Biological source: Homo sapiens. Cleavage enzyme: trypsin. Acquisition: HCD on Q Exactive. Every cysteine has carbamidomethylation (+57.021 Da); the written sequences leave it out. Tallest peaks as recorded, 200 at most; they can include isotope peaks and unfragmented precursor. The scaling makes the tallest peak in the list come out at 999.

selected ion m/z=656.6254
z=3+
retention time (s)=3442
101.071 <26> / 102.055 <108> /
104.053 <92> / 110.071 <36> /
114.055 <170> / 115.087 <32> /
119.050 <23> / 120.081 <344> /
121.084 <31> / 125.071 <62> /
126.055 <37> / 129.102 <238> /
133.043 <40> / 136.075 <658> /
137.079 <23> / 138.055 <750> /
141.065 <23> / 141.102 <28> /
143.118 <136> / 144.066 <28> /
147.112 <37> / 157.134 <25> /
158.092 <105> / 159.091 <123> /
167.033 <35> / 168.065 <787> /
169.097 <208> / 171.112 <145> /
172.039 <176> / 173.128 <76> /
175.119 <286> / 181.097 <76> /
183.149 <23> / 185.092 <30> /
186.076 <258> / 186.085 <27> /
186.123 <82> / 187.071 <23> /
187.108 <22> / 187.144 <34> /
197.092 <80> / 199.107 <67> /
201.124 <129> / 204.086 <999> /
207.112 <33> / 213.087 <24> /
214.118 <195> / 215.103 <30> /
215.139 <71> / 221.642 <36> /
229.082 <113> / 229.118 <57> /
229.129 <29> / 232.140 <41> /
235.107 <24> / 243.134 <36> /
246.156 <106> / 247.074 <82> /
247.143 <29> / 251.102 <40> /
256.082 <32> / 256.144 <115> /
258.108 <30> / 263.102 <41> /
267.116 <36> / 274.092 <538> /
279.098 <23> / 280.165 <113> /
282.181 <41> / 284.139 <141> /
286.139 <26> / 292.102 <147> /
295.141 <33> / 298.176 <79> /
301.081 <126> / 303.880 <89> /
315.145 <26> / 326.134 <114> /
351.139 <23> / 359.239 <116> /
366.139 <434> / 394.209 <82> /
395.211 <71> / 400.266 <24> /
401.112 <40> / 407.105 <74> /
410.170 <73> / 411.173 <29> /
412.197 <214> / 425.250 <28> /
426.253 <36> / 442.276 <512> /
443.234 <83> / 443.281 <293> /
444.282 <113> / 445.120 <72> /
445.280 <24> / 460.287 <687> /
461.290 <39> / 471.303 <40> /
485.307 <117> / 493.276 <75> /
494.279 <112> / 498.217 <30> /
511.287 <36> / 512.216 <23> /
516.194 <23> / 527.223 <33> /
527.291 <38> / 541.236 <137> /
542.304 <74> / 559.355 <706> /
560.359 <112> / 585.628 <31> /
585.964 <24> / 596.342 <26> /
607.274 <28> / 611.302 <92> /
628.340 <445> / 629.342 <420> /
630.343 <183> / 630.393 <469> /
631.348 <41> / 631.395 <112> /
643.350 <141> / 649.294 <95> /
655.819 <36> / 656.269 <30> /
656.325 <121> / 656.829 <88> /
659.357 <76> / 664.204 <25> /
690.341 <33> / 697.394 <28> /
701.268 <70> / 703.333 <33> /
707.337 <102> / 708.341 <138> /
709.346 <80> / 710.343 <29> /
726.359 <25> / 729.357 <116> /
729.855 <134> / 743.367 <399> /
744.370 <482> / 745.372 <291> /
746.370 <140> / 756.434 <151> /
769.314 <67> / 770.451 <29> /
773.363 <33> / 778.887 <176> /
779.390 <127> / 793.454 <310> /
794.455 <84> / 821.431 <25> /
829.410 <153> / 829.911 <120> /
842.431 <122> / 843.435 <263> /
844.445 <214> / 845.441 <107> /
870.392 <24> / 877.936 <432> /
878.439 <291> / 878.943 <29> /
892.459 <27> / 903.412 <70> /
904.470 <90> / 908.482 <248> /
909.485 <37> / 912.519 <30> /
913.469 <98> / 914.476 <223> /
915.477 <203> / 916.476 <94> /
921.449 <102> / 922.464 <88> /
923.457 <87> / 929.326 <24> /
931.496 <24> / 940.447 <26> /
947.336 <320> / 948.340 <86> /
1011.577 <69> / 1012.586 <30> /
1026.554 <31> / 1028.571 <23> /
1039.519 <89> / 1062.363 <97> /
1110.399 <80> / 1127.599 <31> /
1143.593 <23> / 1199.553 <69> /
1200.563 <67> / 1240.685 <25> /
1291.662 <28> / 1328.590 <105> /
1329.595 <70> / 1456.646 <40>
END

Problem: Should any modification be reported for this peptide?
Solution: Yes. Modification entry: acetylation on the N-terminus.

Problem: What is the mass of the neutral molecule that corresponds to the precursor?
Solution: In daltons, 1966.854, from (m/z − 1.00728) × 3.

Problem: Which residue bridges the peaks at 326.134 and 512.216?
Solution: The observed gap, 186.082, agrees with the residue mass of tryptophan (W), 186.079.

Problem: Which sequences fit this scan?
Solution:
#1 [Acetyl]-ADPWQECMDYAVTLAR | high, 99%

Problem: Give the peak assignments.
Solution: 175.119 (y1); 246.156 (y2); 359.239 (y3); 460.287 (y4); 559.355 (y5); 630.393 (y6); 793.454 (y7); 908.482 (y8); 1039.519 (y9); 1199.553 (y10); 1328.590 (y11); 1456.646 (y12); 870.392 (y14^2+); 114.055 (b1); 229.082 (b2); 326.134 (b3); 512.216 (b4); 769.314 (b6); 158.092 (y1-NH3); 229.129 (y2-NH3); 442.276 (y4-H2O); 221.642 (y4-H2O^2+); 407.105 (int(CMD)); 412.197 (int(PWQ)); 527.223 (int(DPWQ)); 541.236 (int(PWQE)); 701.268 (int(PWQEC)); 101.071 (immonium Q); 102.055 (immonium E); 104.053 (immonium M); 133.043 (immonium C(cam)); 136.075 (immonium Y); 159.091 (immonium W); 137.079 (immonium Y iso1); 443.281 (y4-H2O iso1); 444.282 (y4-H2O iso2); 461.290 (y4 iso1); 560.359 (y5 iso1); 631.395 (y6 iso1); 794.455 (y7 iso1); 909.485 (y8 iso1); 1200.563 (y10 iso1); 1329.595 (y11 iso1)